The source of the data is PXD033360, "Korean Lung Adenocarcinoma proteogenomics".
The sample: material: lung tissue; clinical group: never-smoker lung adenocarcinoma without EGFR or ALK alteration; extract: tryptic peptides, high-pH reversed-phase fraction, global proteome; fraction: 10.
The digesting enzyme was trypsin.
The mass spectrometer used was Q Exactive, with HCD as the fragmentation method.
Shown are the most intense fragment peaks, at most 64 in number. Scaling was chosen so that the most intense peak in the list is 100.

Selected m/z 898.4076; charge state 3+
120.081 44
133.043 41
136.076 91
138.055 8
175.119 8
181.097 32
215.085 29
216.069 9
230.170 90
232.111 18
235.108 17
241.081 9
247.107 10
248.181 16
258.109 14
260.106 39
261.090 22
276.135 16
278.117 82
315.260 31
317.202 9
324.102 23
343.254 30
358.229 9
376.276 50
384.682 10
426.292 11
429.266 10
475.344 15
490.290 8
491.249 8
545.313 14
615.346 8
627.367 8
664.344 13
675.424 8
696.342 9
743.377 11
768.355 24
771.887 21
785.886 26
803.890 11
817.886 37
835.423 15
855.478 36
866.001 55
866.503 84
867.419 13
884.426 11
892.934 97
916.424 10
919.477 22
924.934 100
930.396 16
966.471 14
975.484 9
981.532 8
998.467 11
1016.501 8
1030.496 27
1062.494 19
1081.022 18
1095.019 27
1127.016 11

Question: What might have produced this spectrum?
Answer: (+229.16)-LM(+15.99)SNLDSNRDNEVDFQEYC(+57.02)V [99%]

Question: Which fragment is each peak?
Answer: 120.081 is imm F; 133.043 is imm C(cam); 136.076 is imm Y; 230.170 is whole tag; 260.106 is y2-H2O; 278.117 is y2; 315.260 is a1; 343.254 is b1; 426.292 is b2-CH4SO; 490.290 is b2; 627.367 is b4-CH4SO; 696.342 is b10++; 817.886 is b12++; 855.478 is b6-CH4SO; 867.419 is b13++; 916.424 is b14-NH3++; 919.477 is b6; 924.934 is b14++; 998.467 is b15++; 1062.494 is b16++; 1127.016 is b17++

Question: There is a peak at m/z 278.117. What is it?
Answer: For m/z 278.117, the assignment is y2: the last 2 residues (CV), charge 1+.